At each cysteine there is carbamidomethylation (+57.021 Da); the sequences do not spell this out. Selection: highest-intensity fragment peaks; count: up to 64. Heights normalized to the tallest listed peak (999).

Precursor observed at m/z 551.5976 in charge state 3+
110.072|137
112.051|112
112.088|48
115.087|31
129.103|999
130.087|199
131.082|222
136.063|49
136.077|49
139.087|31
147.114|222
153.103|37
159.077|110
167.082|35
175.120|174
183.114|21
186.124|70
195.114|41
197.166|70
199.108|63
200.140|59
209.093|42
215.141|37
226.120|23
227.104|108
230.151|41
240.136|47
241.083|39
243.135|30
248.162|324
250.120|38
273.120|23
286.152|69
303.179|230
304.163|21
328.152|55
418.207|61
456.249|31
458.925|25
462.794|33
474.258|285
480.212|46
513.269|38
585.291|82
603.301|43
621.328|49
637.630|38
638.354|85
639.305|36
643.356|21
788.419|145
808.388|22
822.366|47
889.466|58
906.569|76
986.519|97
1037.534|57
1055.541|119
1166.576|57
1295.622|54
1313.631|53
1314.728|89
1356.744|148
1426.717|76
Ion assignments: 147.114 = y1+ +K, 248.162 = y2+ +T, 474.258 = y4+ +PE, 603.301 = y5+ +E, 788.419 = y7+ +GK, 889.466 = y8+ +T, 986.519 = y9+ +P, 129.103 = y1-H2O+, 130.087 = y1-NH3+, 230.151 = y2-H2O+, 456.249 = y4-H2O+, 585.291 = y5-H2O+, 1055.541 = y10-H3PO4+, 1313.631 = y12-H3PO4+, 1426.717 = y13-H3PO4+, 328.152 = internal PET, 513.269 = internal PTGKE
Ranking:
1. KIEES[Phospho]PTGKEPETK | 0.99
PTMs: phosphorylation on S5; Formula: C67H114N17O29P; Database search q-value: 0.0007; Protein: RRM domain-containing protein (A0A913X3R8); Organism: Exaiptasia diaphana; Order not shown by the fragments: K1-S5, G8-K9, P11-E12

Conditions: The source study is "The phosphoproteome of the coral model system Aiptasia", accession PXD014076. The origin of the sample is Exaiptasia diaphana. Experimental condition: material: whole anemones; extract: TiO2 phosphopeptide enrichment after high pH fractionation. Cleaved with trypsin. Fragment m/z values are singly charged equivalents where a charge could be assigned, and as recorded otherwise.